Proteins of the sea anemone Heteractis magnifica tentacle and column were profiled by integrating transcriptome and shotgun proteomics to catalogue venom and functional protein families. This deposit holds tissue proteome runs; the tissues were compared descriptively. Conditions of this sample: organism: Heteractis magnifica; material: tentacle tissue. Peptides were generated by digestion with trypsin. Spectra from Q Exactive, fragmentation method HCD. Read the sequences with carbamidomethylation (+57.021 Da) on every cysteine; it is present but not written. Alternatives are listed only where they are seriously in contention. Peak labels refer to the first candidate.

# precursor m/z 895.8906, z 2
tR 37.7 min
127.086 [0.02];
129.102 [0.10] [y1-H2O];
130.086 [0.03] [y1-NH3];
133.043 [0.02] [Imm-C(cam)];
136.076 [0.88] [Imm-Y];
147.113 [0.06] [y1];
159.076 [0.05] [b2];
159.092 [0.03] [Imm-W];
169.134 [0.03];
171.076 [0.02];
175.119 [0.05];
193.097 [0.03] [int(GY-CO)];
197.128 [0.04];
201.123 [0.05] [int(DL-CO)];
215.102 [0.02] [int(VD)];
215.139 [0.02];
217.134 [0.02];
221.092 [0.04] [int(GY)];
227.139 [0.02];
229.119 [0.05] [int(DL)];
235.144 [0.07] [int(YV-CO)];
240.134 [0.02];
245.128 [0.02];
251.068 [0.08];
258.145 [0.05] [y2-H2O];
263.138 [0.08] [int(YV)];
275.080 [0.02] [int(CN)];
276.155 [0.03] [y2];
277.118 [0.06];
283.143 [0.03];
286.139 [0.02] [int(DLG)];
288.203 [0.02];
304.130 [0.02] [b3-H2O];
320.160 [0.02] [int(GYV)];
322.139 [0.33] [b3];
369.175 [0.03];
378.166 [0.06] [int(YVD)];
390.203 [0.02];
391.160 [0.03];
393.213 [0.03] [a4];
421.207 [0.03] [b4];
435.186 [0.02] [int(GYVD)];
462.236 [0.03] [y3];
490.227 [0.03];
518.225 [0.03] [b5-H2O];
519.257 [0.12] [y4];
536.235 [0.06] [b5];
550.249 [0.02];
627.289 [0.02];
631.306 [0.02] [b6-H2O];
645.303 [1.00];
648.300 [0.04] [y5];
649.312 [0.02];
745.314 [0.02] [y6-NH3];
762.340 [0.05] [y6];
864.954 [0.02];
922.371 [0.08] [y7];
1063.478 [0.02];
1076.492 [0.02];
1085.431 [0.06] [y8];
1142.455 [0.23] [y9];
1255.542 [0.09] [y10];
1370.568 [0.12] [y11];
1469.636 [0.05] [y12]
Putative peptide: TGYVDLGYCNEGWEK
Estimated confidence: 99%
Elemental formula: C79H111N19O27S | Calculated mass: 1789.7618 Da | Mass error: +2.7 ppm | Explained intensity: 65% | Cleavages seen: 13 of 14 | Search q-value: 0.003 | Precursor neutral mass: 1789.767 Da | Stretches of unproven order: T1-G2